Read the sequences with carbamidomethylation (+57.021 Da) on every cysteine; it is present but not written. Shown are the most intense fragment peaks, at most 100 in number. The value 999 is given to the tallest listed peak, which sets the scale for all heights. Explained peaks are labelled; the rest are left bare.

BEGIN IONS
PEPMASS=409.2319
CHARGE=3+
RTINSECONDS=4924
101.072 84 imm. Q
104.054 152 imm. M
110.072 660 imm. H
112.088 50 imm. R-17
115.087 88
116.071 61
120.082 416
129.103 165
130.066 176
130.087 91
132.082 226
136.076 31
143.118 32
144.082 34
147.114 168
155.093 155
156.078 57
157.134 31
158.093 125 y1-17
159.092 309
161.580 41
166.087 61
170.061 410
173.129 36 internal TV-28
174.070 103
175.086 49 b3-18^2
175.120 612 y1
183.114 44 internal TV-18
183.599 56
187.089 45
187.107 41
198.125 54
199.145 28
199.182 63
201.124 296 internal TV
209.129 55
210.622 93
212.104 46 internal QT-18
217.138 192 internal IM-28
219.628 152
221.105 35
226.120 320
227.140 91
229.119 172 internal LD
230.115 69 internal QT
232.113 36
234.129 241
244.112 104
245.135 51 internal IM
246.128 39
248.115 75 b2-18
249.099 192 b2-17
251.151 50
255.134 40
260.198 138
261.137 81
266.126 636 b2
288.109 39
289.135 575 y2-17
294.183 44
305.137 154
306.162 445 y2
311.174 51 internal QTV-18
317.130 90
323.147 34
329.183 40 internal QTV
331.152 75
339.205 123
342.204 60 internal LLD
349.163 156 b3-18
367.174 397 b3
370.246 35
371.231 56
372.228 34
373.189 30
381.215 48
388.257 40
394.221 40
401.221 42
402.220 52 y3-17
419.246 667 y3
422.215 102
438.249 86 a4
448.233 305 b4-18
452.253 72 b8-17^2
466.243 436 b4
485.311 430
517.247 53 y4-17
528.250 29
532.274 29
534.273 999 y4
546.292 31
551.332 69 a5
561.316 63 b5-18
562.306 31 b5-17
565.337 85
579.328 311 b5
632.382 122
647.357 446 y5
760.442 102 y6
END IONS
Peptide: HQTVLLDIMR
Estimated probability: 0.99
Intensity explained: 59%
Species: Candida albicans
Order not shown by the fragments: H1-Q2

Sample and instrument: organism=Candida albicans. Recorded for this sample: material: isolated mitochondria; extract: FASP trypsin digest. The proteins underwent trypsin digestion. The fragmentation method was HCD, and the measurements were made on LTQ Orbitrap Elite.